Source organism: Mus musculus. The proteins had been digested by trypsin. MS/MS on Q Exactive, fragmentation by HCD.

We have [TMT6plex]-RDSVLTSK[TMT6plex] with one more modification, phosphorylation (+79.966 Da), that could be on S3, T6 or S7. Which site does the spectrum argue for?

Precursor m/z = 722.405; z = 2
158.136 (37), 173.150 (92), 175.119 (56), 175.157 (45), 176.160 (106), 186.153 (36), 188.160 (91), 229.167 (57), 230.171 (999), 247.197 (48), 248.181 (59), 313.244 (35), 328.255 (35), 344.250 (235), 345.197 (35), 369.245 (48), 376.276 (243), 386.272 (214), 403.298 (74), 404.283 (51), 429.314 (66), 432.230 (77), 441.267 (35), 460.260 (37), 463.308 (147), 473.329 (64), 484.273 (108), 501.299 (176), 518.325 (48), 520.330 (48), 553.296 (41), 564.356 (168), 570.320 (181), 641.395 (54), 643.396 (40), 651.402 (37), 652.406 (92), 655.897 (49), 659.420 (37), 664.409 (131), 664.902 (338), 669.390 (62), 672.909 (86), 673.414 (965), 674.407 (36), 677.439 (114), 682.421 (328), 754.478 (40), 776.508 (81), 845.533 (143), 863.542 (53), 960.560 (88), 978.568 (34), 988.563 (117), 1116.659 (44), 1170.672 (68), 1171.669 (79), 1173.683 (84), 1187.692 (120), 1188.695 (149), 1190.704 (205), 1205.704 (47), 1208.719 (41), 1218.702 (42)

The modified residue is S3: [TMT6plex]-RDS[Phospho]VLTSK[TMT6plex]. Evidence: y3 at 564.356, y4 at 677.439 and y5 at 776.508. Fits S3. Does not fit T6. The fragment evidence, y2 at 463.308, y3 at 564.356 and y4 at 677.439, agrees with S3 but not with S7.

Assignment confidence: secure, 99%
Assigned peaks:
| m/z | ion |
|---|---|
| 230.171 | cleaved tag |
| 376.276 | y1 |
| 386.272 | b1 |
| 463.308 | y2 |
| 484.273 | b2-NH3 |
| 501.299 | b2 |
| 564.356 | y3 |
| 570.320 | b3-H3PO4 |
| 669.390 | b4-H3PO4 |
| 673.414 | p-H3PO4^2+ |
| 677.439 | y4 |
| 776.508 | y5 |
| 845.533 | y6-H3PO4 |
| 960.560 | y7-H3PO4 |